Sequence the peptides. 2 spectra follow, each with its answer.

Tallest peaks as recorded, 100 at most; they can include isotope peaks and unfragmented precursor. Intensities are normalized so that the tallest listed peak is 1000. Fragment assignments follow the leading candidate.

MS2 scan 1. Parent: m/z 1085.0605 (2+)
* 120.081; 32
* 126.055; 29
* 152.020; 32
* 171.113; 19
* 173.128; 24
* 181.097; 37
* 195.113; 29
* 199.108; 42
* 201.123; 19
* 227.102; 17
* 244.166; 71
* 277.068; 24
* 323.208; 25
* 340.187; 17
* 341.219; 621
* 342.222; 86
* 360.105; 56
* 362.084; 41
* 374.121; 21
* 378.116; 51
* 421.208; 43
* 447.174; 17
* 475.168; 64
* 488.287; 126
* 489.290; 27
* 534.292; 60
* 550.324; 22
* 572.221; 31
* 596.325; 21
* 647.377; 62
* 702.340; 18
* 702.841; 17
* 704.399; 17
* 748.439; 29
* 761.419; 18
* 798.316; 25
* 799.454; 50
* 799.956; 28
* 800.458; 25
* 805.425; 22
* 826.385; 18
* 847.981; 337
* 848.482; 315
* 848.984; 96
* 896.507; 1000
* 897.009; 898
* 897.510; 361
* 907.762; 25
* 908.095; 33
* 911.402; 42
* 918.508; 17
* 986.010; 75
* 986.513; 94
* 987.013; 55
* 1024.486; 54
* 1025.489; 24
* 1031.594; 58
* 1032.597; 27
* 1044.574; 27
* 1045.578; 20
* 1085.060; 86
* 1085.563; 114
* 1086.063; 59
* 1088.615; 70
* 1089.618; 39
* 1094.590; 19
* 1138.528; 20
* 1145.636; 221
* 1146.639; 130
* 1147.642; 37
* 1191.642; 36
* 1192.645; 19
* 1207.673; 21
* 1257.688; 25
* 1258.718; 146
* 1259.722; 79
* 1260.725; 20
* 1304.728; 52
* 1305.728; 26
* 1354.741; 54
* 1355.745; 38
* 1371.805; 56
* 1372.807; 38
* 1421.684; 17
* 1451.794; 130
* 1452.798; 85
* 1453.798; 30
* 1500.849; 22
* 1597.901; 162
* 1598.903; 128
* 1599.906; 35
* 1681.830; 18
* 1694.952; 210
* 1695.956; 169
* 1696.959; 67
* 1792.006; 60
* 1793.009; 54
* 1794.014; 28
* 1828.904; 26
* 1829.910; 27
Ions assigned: y2+ +PK = 244.166, y3+ +P = 341.219, y4+ +F = 488.287, y6+ +FI = 748.439, y9+ +PSV = 1031.594, y10+ +G = 1088.615, y11+ +G = 1145.636, y12+ +L = 1258.718, y13+ +L = 1371.805, y3-H2O+ = 323.208, Imm-F = 120.081, y3+ isotope = 342.222, y4+ isotope = 489.290, y9+ isotope = 1032.597, y10+ isotope = 1089.618, y11+ isotope = 1146.639, y11+ 2nd isotope = 1147.642, y12+ isotope = 1259.722, y12+ 2nd isotope = 1260.725, y13+ isotope = 1372.807
Likeliest peptide: VPPC[+45.9877]AAPDLLGGPSVFIFPPK with an M+1 precursor
Confidence in the match: 90%
Measured neutral mass: 2168.106 Da (M+1 peak)

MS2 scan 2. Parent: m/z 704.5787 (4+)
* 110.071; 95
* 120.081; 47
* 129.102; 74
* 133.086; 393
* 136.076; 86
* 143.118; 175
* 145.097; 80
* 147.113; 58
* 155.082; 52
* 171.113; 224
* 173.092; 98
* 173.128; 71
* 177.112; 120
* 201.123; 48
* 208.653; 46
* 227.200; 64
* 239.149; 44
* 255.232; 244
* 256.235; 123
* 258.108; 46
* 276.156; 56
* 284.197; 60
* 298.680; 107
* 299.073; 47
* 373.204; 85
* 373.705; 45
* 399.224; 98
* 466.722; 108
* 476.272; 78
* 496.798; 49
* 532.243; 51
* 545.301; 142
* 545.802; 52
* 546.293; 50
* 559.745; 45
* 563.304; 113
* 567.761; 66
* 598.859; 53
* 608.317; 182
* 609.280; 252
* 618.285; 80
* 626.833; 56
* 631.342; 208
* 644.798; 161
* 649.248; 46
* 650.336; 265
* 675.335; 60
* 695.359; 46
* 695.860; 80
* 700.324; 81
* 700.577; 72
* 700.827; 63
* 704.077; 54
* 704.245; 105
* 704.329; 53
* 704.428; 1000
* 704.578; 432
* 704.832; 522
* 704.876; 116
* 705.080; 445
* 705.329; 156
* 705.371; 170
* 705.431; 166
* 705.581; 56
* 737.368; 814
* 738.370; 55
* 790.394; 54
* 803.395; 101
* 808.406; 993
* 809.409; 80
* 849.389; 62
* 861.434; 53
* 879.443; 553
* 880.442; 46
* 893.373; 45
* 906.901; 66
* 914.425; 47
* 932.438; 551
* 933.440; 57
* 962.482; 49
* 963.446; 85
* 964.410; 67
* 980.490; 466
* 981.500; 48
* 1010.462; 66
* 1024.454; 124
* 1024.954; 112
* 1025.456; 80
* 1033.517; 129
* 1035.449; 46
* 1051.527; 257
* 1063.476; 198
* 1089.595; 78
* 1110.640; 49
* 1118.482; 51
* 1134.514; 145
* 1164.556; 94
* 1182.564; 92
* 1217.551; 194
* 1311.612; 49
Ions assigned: y1+ +K = 147.113, y2+ +E = 276.156, y4+ +SL = 476.272, y5+ +S = 563.304, y6+ +S = 650.336, y7+ +S = 737.368, y8+ +A = 808.406, y9+ +A = 879.443, y10+ +T = 980.490, y11+ +A = 1051.527, y1-H2O+ = 129.102, y8-H2O+ = 790.394, y9-H2O+ = 861.434, y10-H2O+ = 962.482, y11-H2O+ = 1033.517, b3-H2O++ = 177.112, int(VA-CO) = 143.118, int(AT-CO) = 145.097, int(AT-H2O) = 155.082, int(VA) = 171.113, int(AT) = 173.092, int(SL-CO) = 173.128, int(SL) = 201.123, int(EQ) = 258.108, int(VAL) = 284.197, int(VALD) = 399.224, Imm-F = 120.081, Imm-Y = 136.076, y7+ isotope = 738.370, y8+ isotope = 809.409, y9+ isotope = 880.442, y10+ isotope = 981.500
Likeliest peptide: EKLC[+45.9877]YVALDFEQEM[+15.9949]ATAASSSSLEK with an M+3 precursor
Confidence in the match: 90%
Measured neutral mass: 2814.286 Da (M+3 peak)

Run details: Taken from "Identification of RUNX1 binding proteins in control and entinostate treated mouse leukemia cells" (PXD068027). Sample species: Mus musculus. Nuclear lysate anti-RUNX1 immunoprecipitation; chloroform/methanol cleanup, DTT/iodoacetamide, trypsin digestion, C18 cleanup; nano-LC C18 50 cm, 155 min gradient. Sample details: strain: CM+ leukemia cells (Cbfb+/56M, Mx1-Cre+), mixed C57BL/6;129S background; material: leukemia cells, nuclear lysate; health: acute myeloid leukemia; treatment: entinostat; time: 24 h; extract: anti-RUNX1 immunoprecipitation. Digestion of the proteins employed trypsin. The fragmentation method was HCD, and the measurements were made on Orbitrap Fusion Lumos.